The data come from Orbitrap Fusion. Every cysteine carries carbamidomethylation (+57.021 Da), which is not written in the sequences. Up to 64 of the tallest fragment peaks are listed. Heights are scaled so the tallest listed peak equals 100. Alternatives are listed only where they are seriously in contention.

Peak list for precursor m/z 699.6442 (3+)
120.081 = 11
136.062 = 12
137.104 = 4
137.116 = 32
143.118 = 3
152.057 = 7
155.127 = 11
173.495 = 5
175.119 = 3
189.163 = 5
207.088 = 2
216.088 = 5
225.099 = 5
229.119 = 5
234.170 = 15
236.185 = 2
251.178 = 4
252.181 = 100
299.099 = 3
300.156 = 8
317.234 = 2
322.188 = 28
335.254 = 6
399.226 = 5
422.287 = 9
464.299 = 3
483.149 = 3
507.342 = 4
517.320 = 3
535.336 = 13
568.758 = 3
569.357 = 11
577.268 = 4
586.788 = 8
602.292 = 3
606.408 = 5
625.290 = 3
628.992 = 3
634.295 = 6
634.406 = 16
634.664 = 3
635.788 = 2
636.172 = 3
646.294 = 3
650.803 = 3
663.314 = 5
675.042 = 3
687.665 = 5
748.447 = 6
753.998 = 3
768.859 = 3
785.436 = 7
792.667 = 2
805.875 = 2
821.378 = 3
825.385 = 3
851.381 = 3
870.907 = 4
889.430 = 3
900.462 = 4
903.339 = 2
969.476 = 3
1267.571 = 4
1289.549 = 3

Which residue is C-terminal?
Lysine, symbol K.

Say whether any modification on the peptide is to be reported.
Yes, specifically a heavy SILAC label on K1, phosphorylation on S8, phosphorylation on S10 and a heavy SILAC label on K18.

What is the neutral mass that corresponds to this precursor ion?
Neutral mass: 2095.911 Da; formula: (m/z − 1.00728) × 3.

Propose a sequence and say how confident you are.
K[Label:13C(6)15N(2)]VVEAVNS[Phospho]DS[Phospho]DSEFGIPK[Label:13C(6)15N(2)] - 98%

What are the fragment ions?
252.181	y2
137.116	y1-H2O
634.406	b6
234.170	y2-H2O
535.336	b5
120.081	imm. F
569.357	y5
155.127	y1
422.287	y4
300.156	int(VEA)
785.436	y7
335.254	b3
748.447	b7
399.226	int(VVEA)
229.119	int(VE)
606.408	a6
507.342	a5
900.462	y8
517.320	b5-H2O
464.299	b4
969.476	y9-H3PO4
236.185	b2

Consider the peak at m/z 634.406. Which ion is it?
The ion at m/z 634.406 is b6, corresponding to the first 6 residues (KVVEAV), charge 1+.

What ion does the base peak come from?
The m/z 252.181 peak is y2, meaning the last 2 residues (PK), charge 1+.

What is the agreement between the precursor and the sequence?
Calculation gives m/z 699.6435, hence an error of +1.0 ppm.

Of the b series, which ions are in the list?
b2, b3, b4, b5, b6 and b7.